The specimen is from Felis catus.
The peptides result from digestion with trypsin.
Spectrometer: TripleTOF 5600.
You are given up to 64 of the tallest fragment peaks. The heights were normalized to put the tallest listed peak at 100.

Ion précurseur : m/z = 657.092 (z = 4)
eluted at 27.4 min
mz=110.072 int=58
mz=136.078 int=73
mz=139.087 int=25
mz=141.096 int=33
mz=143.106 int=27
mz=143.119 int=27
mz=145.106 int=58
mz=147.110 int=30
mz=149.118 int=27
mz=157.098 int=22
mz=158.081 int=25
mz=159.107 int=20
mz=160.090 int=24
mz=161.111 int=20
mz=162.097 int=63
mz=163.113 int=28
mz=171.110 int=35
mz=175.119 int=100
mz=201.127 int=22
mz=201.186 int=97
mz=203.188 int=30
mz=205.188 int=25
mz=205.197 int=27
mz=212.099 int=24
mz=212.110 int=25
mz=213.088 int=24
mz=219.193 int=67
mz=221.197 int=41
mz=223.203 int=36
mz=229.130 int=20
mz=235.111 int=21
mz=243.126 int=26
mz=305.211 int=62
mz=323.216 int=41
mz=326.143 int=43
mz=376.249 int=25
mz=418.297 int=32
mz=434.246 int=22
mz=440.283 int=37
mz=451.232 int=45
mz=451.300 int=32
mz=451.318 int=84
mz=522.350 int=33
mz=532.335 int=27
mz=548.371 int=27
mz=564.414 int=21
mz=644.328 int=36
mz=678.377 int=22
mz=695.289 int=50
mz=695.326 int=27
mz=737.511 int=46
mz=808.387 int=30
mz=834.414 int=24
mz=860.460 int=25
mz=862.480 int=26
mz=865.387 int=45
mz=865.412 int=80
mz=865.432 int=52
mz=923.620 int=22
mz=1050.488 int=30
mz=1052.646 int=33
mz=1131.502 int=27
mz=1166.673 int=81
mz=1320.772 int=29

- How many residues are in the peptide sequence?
  Residue count: 17.

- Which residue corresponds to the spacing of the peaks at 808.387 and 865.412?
  gap=57.025; residue=glycine (G); residue mass=57.021

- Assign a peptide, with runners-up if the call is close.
  (itraq8)-K(itraq8)WENPTPNNAGLEDFER (0.99)

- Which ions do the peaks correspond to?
  175.119 [y(1)]; 1166.673 [b(4)]; 865.412 [y(7)]; 305.211 [intact tag]; 695.289 [y(5)]; 737.511 [b(1)]; 451.232 [y(3)]; 1052.646 [b(3)]; 1050.488 [y(9)]; 808.387 [y(6)]

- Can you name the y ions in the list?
  y1, y3, y5, y6, y7 and y9.

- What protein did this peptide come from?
  cAMP-dependent protein kinase (PRKACB, A0ABI7XLQ6), residues 76 to 92.

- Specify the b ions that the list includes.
  b1, b3 and b4.

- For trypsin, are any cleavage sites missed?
  1 missed, following K1.